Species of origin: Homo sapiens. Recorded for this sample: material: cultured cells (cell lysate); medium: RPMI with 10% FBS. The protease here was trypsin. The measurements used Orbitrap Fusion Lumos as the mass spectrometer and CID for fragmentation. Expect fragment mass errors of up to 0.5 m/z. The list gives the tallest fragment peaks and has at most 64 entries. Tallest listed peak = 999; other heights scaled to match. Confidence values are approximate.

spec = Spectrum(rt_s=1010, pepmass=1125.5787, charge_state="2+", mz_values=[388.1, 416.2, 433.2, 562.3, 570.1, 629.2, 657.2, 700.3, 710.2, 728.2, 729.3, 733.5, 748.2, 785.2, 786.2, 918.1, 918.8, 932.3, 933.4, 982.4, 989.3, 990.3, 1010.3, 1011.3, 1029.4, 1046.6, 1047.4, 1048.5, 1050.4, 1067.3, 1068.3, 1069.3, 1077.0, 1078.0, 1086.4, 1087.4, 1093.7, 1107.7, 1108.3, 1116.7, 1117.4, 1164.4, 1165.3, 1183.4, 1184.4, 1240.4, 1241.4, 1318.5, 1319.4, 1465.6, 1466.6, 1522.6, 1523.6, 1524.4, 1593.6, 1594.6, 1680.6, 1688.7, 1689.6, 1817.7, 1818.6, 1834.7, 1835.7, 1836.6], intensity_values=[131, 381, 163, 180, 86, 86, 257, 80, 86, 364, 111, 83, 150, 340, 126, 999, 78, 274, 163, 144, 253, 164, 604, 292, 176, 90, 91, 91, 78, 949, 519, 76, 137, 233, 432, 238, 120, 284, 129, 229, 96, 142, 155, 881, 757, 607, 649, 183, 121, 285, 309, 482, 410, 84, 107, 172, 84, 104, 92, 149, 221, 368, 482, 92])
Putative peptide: [+229.1629]-GEPGSAGPQGPPGPSGEEGK[+229.1629]
Estimated confidence: confident, 99%
Modifications: a TMT 6/10/11-plex tag on the N-terminus and a TMT 6/10/11-plex tag on K20
Monoisotopic mass: 2249.1330 Da
Matched intensity: 83%
Backbone bonds with an ion: 13 of 19
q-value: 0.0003
Species: Homo sapiens
Measured neutral mass: 2249.143 Da
Order not fixed by the main ion series: G1-E2, P3-G4, P8-Q9, P14-S15, G16-E17, G19-K20
Peak labels:
| m/z | ion |
|---|---|
| 388.1 | a2 |
| 416.2 | b2 |
| 433.2 | y2 |
| 562.3 | y3 |
| 570.1 | b4 |
| 629.2 | a5 |
| 657.2 | b5 |
| 700.3 | a6 |
| 710.2 | b6-H2O |
| 728.2 | b6 |
| 729.3 | b6 isotope |
| 733.5 | y13++ |
| 748.2 | y5 |
| 785.2 | b7 |
| 786.2 | b7 isotope |
| 918.1 | y18++ |
| 932.3 | y7 |
| 933.4 | y7 isotope |
| 982.4 | y19++ or a9 |
| 989.3 | y8 |
| 990.3 | y8 isotope |
| 1010.3 | b9 |
| 1011.3 | b9 isotope |
| 1050.4 | b10-NH3 |
| 1067.3 | b10 |
| 1068.3 | b10 isotope |
| 1086.4 | y9 |
| 1087.4 | y9 isotope |
| 1116.7 | precursor-H2O++ |
| 1117.4 | precursor-NH3++ |
| 1164.4 | b11 |
| 1165.3 | y10-H2O |
| 1183.4 | y10 |
| 1184.4 | y10 isotope |
| 1240.4 | y11 |
| 1318.5 | b13 |
| 1319.4 | b13 isotope |
| 1465.6 | y13 |
| 1466.6 | y13 isotope |
| 1522.6 | y14 |
| 1523.6 | y14 isotope |
| 1593.6 | y15 |
| 1680.6 | y16 |
| 1688.7 | b17 |
| 1689.6 | b17 isotope |
| 1817.7 | b18 |
| 1834.7 | y18 |
| 1835.7 | y18 isotope |